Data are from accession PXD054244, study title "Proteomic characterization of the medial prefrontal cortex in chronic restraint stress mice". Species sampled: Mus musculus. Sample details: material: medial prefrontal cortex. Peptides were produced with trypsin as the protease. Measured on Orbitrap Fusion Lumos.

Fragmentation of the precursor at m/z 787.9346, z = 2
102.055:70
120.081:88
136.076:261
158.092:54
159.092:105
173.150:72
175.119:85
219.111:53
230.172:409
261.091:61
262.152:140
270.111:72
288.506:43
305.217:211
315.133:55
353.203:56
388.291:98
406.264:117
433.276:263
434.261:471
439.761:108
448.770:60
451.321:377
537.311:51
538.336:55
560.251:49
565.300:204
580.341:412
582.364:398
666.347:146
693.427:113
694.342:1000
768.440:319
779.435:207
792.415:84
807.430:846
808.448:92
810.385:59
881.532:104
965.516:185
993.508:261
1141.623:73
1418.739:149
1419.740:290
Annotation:
451.321	y1 +K[+304.2071]
582.364	y2 +M
768.440	y3 +W
881.532	y4 +L
1141.623	y6 +ME
434.261	b1 +[+304.2071]-E
565.300	b2 +M
694.342	b3 +E
807.430	b4 +L
993.508	b5 +W
406.264	a1
537.311	a2
666.347	a3
965.516	a5
779.435	parent-NH3++
261.091	int ME
102.055	immonium E
159.092	immonium W
305.217	whole tag
Likeliest peptide: [+304.2071]-EMELWMK[+304.2071]
Confidence in the match: 99%
Modifications: a TMTpro tag on the N-terminus and a TMTpro tag on K7
Molecular formula: C59[13C]14H117N11[15N]4O18S2
Calculated monoisotopic mass: 1573.8494 Da
Precursor mass error: +3.4 ppm
Matched intensity: 62%
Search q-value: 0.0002
Taxon: Mus musculus
Neutral mass: 1573.855 Da
Order taken from the database: none